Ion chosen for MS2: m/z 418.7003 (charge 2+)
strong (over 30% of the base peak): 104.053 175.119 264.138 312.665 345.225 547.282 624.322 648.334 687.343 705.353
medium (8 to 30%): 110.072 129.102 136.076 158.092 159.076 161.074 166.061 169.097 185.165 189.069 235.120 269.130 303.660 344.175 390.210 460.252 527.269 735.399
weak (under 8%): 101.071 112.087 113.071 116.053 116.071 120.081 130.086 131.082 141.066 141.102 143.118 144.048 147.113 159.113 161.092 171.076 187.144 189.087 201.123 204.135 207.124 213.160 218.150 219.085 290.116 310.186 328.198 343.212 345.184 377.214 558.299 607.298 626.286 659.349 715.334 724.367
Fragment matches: 175.119 -> y1 +R, 345.225 -> y3 +AV, 460.252 -> y4 +D, 547.282 -> y5 +S, 648.334 -> y6 +T, 705.353 -> y7 +G, 189.069 -> b2 +MG, 290.116 -> b3 +T, 158.092 -> y1-NH3, 328.198 -> y3-NH3, 687.343 -> y7-H2O, 344.175 -> y7-H2O^2+, 161.074 -> a2, 131.082 -> int GT-CO, 141.066 -> int GT-H2O, 159.076 -> int GT, 161.092 -> int TS-CO, 171.076 -> int TS-H2O, 189.087 -> int TS, 104.053 -> imm. M, 112.087 -> imm. R-NH3
Candidate: MGTSDAVR
Confidence: confident, 99%
Competing matches: none
Modified residues: none | Mass error: +0.3 ppm | Intensity explained: 54% | Backbone bonds with an ion: 6 of 7 | Measured neutral mass: 835.386 Da | Stretches of unproven order: A6-V7

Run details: Protease: trypsin. Which instrument? Q Exactive.